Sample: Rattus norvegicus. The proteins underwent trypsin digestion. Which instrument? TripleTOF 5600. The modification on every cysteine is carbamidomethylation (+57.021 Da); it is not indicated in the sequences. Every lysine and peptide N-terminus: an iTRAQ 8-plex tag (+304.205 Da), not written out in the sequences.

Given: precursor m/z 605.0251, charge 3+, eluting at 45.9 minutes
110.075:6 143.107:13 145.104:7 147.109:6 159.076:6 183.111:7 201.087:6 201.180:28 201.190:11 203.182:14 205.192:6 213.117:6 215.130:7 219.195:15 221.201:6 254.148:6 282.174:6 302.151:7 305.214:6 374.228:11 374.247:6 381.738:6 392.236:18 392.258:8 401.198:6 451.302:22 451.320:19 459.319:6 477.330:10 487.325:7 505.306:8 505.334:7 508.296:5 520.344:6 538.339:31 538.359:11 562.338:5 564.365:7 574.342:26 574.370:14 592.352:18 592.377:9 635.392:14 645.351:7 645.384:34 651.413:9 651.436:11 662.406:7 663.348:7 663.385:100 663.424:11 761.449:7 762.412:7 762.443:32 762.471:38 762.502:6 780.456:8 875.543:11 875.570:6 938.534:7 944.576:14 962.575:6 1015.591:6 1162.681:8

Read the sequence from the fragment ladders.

The neutral mass of the precursor (m/z 605.0251, 3+) is 1812.053 Da.

Here is the y series, read from the C-terminus and starting from water plus a proton (19.018):
y1 451.320: +432.302 = K(+304.21)
y2 538.359: +87.039 = S
y3 651.436: +113.077 = L/I
y(n) 938.534: +287.098 = an unassigned stretch
From the final y ion to the whole peptide (MH+): 874.53 = an unassigned stretch

b series, read from the N-terminus, starting from a proton (1.007):
b2 505.334: +504.327 = perhaps L/I + S, or T + V, after taking off the terminal +304.21 (order unknown)
b3 592.352: +87.018 = S
b4 663.385: +71.033 = A
b5 762.471: +99.086 = V
b6 875.543: +113.072 = L/I
b7 962.575: +87.032 = S

Between the cleavages of b 962.575 and y 651.436, by the precursor mass: 200.06 = an unassigned stretch

Result: <gap 504.327>SAVLS<gap 200.06>LSK, incomplete where a mass is shown. Mass does not tell L from I, so L stands for either.

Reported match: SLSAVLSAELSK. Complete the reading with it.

The gap of 504.327 is [iTRAQ8plex]-SL, calculated 504.321.
The gap of 200.06 is AE, calculated 200.080.
The peptide's calculated mass is 1812.082 Da.

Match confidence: secure, 99%
Peak labels:
m/z 159.076: internal-SA
m/z 201.087: internal-AE
m/z 305.214: whole tag
m/z 381.738: y4-H2O++
m/z 451.320: y1
m/z 477.330: a2
m/z 487.325: b2-H2O
m/z 505.334: b2
m/z 520.344: y2-H2O
m/z 538.359: y2
m/z 564.365: a3
m/z 574.342: b3-H2O
m/z 592.352: b3
m/z 645.384: b4-H2O
m/z 651.436: y3
m/z 663.385: b4
m/z 762.471: b5
m/z 875.543: b6
m/z 938.534: y6
m/z 944.576: b7-H2O
m/z 962.575: b7
m/z 1015.591: b8-H2O
m/z 1162.681: b9